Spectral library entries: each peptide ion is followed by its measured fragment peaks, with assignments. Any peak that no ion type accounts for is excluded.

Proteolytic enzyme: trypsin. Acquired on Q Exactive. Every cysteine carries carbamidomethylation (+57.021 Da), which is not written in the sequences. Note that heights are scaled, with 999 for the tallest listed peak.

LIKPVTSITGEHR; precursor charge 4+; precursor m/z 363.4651
[102.055,22] imm E; [110.072,189] imm H; [112.087,32] imm R-NH3; [156.592,31] y2 2+; [158.092,50] y1-NH3; [161.091,27] TS-CO internal
[169.134,556] b3-H2O 2+; [171.076,32] TS-H2O internal; [173.129,354] VT-CO internal; [175.119,469] y1; [187.144,20] IT-CO internal; [189.087,28] TS internal
[197.129,179] PV internal; [199.181,282] a2; [201.124,208] VT internal; [215.140,29] IT internal; [226.155,30] KP internal; [227.176,43] b2
[242.186,32] IK internal; [249.625,38] y4 2+; [280.166,17] PVT-H2O internal; [291.143,23] y5-H2O 2+; [295.151,55] y2-NH3; [298.176,102] PVT internal
[312.178,452] y2; [325.222,27] KPV internal; [385.207,40] PVTS internal; [391.197,15] y7-H2O 2+; [423.210,18] y3-H2O; [426.268,21] KPVT internal
[441.221,77] y3; [498.243,420] y4; [582.263,29] y5-NH3; [599.290,999] y5; [712.371,123] y6; [799.399,96] y7
[883.423,23] y8-NH3; [900.457,259] y8; [999.524,27] y9
Certainty: confident

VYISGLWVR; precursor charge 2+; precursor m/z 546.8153
[136.076,999] imm Y; [158.093,16] y1-NH3; [159.092,174] imm W; [173.128,37] IS-CO internal; [175.119,171] y1; [183.114,12] IS-H2O internal
[201.123,36] IS internal; [235.144,579] a2; [257.161,53] y2-NH3; [263.139,194] b2; [274.188,20] y2; [286.154,16] WV internal
[300.171,11] LW internal; [443.241,62] y3-NH3; [444.222,35] SGLW internal; [460.266,41] y3; [630.373,168] y5; [700.375,13] y6-NH3
[717.406,637] y6; [830.491,673] y7; [993.557,119] y8
Certainty: confident